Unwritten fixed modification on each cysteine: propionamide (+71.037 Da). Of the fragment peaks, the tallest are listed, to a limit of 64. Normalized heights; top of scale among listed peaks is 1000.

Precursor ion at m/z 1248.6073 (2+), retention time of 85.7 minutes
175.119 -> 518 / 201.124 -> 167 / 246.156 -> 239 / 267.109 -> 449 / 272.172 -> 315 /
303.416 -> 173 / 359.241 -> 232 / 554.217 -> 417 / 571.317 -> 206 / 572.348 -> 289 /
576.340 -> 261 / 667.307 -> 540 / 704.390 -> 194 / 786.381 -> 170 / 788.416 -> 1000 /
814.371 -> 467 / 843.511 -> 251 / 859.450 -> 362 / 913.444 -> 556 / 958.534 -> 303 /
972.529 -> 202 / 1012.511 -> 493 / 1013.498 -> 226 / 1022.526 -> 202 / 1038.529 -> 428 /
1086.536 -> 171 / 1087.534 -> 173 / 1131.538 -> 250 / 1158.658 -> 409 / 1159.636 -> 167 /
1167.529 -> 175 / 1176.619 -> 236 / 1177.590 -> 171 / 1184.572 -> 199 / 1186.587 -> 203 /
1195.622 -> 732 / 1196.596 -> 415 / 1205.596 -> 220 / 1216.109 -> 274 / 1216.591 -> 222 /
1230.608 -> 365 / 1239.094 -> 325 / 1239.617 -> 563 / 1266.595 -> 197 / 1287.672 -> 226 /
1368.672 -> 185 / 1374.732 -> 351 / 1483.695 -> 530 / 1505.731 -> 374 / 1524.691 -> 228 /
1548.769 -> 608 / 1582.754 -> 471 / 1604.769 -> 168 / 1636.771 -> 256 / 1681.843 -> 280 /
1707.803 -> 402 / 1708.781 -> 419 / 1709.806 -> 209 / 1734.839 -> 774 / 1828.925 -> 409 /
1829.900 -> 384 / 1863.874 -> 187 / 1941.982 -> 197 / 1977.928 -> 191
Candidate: YLNQNEGECSESLDSALNVLAR
Reliability: 90%
Could also be: nothing close
Chemical formula: C103H166N30O40S | Monoisotopic mass: 2495.1598 Da | Intensity explained: 22% | Protein match: Zinc finger C3H1 domain-containing protein (ZFC3H1, O60293) | Organism: Homo sapiens | Neutral mass: 2495.200 Da | Residues the ladder does not order: Y1-Q4, G7-E8, S10-E11, S12-L13, S15-L17, N18-V19
Assignments:
  1734.84 y16
  1548.77 y14
  175.12 y1
  1158.66 y11
  1374.73 y13
  958.53 y9
  572.35 y5
  843.51 y8
  246.16 y2
  359.24 y3
  571.32 y11-NH3++
  1977.93 y18
  1863.87 y17

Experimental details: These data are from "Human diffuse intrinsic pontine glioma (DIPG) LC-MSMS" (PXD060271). The material is from Homo sapiens. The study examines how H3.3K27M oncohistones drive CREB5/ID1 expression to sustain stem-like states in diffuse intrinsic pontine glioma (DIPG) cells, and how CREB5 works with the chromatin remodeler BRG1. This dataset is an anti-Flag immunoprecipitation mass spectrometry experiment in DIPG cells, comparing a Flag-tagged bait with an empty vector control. The protease used was trypsin. The fragmentation method was HCD, and the measurements were made on Q Exactive HF.